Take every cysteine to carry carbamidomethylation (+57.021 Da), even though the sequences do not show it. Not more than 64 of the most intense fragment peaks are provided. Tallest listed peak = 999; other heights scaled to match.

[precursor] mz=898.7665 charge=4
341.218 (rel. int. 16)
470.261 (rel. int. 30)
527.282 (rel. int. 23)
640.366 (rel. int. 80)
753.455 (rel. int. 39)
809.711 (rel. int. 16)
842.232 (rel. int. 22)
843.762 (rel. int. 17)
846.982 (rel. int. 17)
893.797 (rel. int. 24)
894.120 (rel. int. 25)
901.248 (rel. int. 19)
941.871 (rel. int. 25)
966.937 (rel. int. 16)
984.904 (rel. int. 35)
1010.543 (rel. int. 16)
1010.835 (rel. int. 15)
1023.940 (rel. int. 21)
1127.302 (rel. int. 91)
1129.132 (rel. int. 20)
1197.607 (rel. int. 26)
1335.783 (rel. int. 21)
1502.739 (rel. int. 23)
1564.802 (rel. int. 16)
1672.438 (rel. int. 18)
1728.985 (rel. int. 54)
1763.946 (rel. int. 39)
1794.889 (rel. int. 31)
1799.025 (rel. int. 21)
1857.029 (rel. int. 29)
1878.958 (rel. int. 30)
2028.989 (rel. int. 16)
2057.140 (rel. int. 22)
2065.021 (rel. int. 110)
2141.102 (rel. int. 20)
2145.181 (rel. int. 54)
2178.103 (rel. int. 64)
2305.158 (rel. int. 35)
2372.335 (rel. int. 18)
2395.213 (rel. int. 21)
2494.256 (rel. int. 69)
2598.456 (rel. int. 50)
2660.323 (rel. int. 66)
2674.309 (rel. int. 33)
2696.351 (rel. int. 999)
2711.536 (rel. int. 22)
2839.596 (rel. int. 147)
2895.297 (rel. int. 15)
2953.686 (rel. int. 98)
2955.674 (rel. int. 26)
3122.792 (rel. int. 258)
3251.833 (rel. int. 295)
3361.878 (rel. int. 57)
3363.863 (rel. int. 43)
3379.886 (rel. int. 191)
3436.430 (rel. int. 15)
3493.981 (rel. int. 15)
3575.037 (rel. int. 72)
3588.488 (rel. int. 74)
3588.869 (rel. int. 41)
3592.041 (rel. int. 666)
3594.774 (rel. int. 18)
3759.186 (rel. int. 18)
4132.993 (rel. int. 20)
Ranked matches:
  VLQEGLLQLDLILSSLEPLHRPIESPGGSVLLR: 90%
Formula: C162H275N43O48 | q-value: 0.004 | From protein: E3 ubiquitin-protein ligase HUWE1 (Huwe1, Q7TMY8) | Residues: 840-872 | Protein's organism: Mus musculus | Measured neutral mass: 3591.037 Da
Annotation: 1857.029 [y17]; 2057.140 [y19]; 1129.132 [y21^2+]; 2598.456 [y24]; 2711.536 [y25]; 2839.596 [y26]; 984.904 [y27^3+]; 3122.792 [y29]; 3251.833 [y30]; 3379.886 [y31]; 1127.302 [y31^3+]; 341.218 [b3]; 470.261 [b4]; 527.282 [b5]; 640.366 [b6]; 753.455 [b7]; 1335.783 [b12]; 3361.878 [y31-H2O]; 3592.041 [precursor]

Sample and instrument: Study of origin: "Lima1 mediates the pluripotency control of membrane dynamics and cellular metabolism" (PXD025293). Material from Mus musculus was analysed. Sample details: treatment: proximity-dependent biotinylation of Lima1 interactors; extract: anti-biotin antibody enrichment of biotinylated peptides. Protease: trypsin. Data were collected on timsTOF Pro. Charge deconvolution was applied to those fragments whose charge was readable.